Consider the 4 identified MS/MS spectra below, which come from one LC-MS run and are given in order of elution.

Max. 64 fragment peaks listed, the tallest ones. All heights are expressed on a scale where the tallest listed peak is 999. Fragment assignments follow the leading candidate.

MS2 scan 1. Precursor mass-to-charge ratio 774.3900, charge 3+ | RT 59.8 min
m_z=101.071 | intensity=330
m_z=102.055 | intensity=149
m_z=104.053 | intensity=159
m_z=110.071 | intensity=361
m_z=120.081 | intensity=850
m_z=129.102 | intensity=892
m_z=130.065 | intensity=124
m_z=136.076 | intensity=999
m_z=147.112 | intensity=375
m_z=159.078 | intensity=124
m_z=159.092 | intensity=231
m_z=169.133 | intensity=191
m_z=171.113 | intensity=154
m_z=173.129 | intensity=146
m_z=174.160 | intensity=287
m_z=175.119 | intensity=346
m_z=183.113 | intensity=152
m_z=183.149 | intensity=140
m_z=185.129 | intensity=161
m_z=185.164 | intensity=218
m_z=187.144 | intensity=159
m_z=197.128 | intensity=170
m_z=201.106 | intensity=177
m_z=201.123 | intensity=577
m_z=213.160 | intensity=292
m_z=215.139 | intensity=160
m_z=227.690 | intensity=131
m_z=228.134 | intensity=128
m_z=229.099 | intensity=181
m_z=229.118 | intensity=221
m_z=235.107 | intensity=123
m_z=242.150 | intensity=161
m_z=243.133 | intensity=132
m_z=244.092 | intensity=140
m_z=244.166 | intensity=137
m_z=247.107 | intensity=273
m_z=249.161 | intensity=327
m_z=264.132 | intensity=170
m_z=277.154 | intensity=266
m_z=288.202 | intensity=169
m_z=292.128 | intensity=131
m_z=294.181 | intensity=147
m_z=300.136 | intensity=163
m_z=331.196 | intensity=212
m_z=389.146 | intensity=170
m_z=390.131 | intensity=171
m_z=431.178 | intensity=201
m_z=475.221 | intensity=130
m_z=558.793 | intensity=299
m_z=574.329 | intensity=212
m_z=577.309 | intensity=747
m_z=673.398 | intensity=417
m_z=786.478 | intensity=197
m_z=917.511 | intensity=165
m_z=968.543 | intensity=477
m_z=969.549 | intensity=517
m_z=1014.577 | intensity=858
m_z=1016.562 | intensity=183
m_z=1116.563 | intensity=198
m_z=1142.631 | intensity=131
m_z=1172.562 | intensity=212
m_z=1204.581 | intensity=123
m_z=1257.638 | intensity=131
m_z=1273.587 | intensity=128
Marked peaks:
- a1, 101.071
- E immonium, 102.055
- M immonium, 104.053
- y1-H2O, 129.102
- Y immonium, 136.076
- y1, 147.112
- a2, 264.132
- b2, 292.128
- y3, 331.196
- b3-H2O, 389.146
- b3-NH3, 390.131
- int EVSD, 431.178
- y5, 574.329
- y6, 673.398
- y7, 786.478
- y8, 917.511
- y9, 1014.577
- y10, 1142.631
Putative peptide: QYDIEVSDLDQPMLVSRPSK picked at isotope +1 (very high)
Modified residues: none | Theoretical neutral mass: 2319.1417 Da | Intensity explained: 35% | Bonds covered: 9 of 19 | Neutral mass: 2320.148 Da (M+1 peak) | Order taken from the database: Q1-Y2, D3-D10, S16-R17, P18-S19

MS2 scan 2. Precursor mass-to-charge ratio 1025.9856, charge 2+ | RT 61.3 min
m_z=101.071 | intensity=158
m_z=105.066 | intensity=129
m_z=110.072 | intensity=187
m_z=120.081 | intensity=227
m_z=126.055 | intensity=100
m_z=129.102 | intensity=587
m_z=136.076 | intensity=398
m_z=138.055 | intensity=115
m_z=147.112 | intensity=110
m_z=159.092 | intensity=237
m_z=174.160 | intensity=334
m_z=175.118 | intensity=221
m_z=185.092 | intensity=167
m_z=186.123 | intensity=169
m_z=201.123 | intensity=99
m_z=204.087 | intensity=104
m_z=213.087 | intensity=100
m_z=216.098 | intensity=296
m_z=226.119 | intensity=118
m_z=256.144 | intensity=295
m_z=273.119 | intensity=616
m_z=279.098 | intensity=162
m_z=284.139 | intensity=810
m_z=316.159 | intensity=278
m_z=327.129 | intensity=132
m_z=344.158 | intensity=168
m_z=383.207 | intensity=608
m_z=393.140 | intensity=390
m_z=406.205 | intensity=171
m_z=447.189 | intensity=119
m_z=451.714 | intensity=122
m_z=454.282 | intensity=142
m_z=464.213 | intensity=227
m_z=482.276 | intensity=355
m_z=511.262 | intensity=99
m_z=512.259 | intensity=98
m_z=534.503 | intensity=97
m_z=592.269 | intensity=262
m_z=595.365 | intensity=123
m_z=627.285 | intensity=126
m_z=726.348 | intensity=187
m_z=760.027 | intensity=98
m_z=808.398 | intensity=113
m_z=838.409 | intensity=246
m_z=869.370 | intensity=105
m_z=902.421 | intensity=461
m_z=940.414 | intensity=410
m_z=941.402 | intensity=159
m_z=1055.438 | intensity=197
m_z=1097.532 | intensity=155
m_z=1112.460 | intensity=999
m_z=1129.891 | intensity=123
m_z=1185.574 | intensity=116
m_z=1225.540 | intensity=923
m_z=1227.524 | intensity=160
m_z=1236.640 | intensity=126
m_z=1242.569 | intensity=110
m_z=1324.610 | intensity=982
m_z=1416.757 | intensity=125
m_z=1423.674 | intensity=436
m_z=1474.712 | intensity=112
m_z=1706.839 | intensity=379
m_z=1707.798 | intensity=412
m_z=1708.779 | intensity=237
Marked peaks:
- Q immonium, 101.071
- Y immonium, 136.076
- W immonium, 159.092
- y1, 175.118
- b2, 216.098
- int GAP, 226.119
- int PW-CO, 256.144
- b3, 273.119
- int PW, 284.139
- a4, 316.159
- b4-NH3, 327.129
- b4, 344.158
- int PWV, 383.207
- y4, 406.205
- int PWVV, 482.276
- y6, 592.269
- b6, 627.285
- b7, 726.348
- b8-NH3, 808.398
- y8, 869.370
- y9, 940.414
- y10, 1055.438
- y11, 1112.460
- y12, 1225.540
- y13, 1324.610
- y14, 1423.674
Putative peptide: SQGAPWVVIGDANYGEGSSR picked at isotope +1 (very high)
Modified residues: none | Theoretical neutral mass: 2048.9552 Da | Intensity explained: 58% | Bonds covered: 13 of 19 | Neutral mass: 2049.957 Da (M+1 peak) | Order taken from the database: S1-Q2, P5-W6, N13-Y14, G15-E16, G17-S19

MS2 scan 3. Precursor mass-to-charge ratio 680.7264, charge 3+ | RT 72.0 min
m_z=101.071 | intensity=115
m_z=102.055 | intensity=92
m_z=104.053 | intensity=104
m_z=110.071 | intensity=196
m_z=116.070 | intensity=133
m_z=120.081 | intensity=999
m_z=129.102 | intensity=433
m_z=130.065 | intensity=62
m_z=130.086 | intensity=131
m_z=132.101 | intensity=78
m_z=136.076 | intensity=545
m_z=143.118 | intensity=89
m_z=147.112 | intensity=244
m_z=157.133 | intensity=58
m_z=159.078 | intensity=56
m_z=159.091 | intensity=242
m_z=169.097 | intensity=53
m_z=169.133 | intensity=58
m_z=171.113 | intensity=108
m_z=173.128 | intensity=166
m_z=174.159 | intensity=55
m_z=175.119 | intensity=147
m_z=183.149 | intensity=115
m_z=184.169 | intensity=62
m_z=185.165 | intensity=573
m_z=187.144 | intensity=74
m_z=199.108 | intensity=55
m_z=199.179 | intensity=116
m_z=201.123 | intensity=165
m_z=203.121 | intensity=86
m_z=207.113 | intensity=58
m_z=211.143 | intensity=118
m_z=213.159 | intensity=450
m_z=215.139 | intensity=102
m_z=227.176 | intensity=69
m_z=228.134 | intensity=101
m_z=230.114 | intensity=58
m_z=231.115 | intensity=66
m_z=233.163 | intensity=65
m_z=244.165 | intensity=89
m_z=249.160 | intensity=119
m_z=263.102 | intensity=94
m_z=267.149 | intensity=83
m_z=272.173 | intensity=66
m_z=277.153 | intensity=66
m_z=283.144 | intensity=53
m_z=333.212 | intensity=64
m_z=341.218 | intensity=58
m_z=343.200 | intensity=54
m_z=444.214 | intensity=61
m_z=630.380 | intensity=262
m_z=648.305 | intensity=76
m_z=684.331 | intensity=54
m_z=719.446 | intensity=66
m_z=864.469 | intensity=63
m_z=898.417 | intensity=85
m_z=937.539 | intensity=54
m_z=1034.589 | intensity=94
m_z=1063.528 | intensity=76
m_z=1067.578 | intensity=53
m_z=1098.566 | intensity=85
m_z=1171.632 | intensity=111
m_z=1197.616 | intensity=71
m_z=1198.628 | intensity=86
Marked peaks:
- H immonium, 110.071
- F immonium, 120.081
- y1-H2O, 129.102
- y1-NH3, 130.086
- y1, 147.112
- a2, 185.165
- b2, 213.159
- y4-NH3^2, 215.139
- int TGA, 230.114
- y3, 333.212
- y6, 630.380
- y17^2, 864.469
- y10, 1034.589
Putative peptide: VLVTGADVLHSFAVPSLSVK picked at isotope +1 (high)
Modified residues: none | Theoretical neutral mass: 2038.1463 Da | Intensity explained: 43% | Bonds covered: 6 of 19 | Neutral mass: 2039.157 Da (M+1 peak) | Order taken from the database: V1-L2, T4-H10, S11-V14, P15-L17, S18-V19

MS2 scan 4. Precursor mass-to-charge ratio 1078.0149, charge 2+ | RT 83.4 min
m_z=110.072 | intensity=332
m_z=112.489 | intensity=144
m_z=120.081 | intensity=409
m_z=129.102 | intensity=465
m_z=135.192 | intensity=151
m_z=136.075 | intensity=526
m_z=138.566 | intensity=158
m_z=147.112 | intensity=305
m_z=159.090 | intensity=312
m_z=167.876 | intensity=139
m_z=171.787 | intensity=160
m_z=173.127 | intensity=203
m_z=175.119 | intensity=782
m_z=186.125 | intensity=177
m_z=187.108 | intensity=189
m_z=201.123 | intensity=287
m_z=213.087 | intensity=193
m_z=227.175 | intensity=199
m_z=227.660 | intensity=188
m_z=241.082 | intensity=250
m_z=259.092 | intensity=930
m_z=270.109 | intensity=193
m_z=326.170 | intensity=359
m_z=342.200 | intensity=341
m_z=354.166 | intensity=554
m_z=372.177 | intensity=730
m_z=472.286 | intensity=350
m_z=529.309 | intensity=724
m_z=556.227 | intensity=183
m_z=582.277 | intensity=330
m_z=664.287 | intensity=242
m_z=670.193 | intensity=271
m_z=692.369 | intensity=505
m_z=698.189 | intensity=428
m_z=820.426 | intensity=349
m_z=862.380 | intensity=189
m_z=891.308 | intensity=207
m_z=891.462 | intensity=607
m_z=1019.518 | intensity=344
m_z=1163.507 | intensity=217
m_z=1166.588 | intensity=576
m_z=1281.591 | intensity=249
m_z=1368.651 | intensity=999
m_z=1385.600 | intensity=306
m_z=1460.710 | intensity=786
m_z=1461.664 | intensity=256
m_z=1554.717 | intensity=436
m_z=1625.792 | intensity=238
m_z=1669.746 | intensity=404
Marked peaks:
- F immonium, 120.081
- Y immonium, 136.075
- W immonium, 159.090
- int SL-CO, 173.127
- y1, 175.119
- int SL, 201.123
- int LL, 227.175
- b2-H2O, 241.082
- b2, 259.092
- int LLD, 342.200
- b3-H2O, 354.166
- b3, 372.177
- y4, 472.286
- y5, 529.309
- b5-H2O, 582.277
- y6, 692.369
- y7, 820.426
- y8, 891.462
- y9, 1019.518
- y10, 1166.588
- y12, 1368.651
- y13, 1554.717
- y14, 1669.746
Putative peptide: EELLDWSDFQAQYGPSLR picked at isotope +1 (very high)
Modified residues: none | Theoretical neutral mass: 2153.0065 Da | Intensity explained: 62% | Bonds covered: 13 of 17 | Neutral mass: 2154.015 Da (M+1 peak) | Order taken from the database: S7-D8, P15-L17

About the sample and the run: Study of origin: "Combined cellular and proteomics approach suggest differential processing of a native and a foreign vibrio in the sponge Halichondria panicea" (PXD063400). Sampled organism(s): Halichondria panicea. Sample conditions: material: dissociated sponge cells. Digestion: trypsin. These are HCD spectra acquired on Q Exactive Plus.